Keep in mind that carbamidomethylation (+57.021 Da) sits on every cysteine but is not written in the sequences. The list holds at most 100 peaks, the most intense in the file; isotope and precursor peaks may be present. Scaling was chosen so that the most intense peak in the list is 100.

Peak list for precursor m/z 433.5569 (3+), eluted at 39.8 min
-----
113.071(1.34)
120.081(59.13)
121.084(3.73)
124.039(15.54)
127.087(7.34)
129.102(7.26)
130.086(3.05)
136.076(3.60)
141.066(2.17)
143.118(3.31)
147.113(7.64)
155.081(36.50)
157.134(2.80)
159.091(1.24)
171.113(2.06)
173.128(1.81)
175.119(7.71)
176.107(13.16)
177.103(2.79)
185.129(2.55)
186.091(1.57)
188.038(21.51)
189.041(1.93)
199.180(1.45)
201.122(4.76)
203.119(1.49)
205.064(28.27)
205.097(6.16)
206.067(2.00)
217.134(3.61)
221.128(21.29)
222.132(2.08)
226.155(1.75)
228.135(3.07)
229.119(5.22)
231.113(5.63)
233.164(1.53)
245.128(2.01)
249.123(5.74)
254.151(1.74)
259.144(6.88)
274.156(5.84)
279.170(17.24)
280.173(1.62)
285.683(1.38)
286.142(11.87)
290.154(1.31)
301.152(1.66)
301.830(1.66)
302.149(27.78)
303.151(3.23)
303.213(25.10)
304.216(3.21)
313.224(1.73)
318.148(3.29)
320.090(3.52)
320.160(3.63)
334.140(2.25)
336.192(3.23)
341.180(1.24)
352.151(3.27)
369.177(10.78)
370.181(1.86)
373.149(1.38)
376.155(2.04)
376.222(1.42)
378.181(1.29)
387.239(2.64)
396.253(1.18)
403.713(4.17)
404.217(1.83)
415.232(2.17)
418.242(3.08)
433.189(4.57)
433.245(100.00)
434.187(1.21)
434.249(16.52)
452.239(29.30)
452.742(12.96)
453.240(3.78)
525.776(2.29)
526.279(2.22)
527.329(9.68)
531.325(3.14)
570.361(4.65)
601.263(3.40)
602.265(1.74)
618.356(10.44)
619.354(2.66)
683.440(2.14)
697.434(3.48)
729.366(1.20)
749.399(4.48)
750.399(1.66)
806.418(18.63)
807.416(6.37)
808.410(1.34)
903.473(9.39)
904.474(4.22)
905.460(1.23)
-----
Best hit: FTFPGMSLDKR [very strong, 99%]
Mods: none | Chemical formula: C59H91N15O16S | Calculated mass: 1297.6489 Da | Precursor error: -0.0 ppm | Backbone bonds with an ion: 9 of 10 | Order not fixed by the main ion series: F1-T2
Fragment assignments:
immonium F	120.081
immonium F M+1	121.084
y1+	175.119
a2+	221.128
a2+ M+1	222.132
b2-H2O+	231.113
b2+	249.123
y8+++	301.830
internal FPG	302.149
internal FPG M+1	303.151
y2+	303.213
y2+ M+1	304.216
b3-H2O+	378.181
y7++	403.713
y7++ M+1	404.217
y3+	418.242
internal FPGM	433.189
y8++	452.239
y8++ M+1	452.742
y8++ M+2	453.240
y9++	525.776
y9++ M+1	526.279
y4+	531.325
internal PGMSLD	601.263
internal PGMSLD M+1	602.265
y5+	618.356
y5+ M+1	619.354
y6+	749.399
y6+ M+1	750.399
y7+	806.418
y7+ M+1	807.416
y8+	903.473
y8+ M+1	904.474

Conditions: Sample details: run type: standard. Fragmentation used: HCD. Origin: chemical peptide synthesis.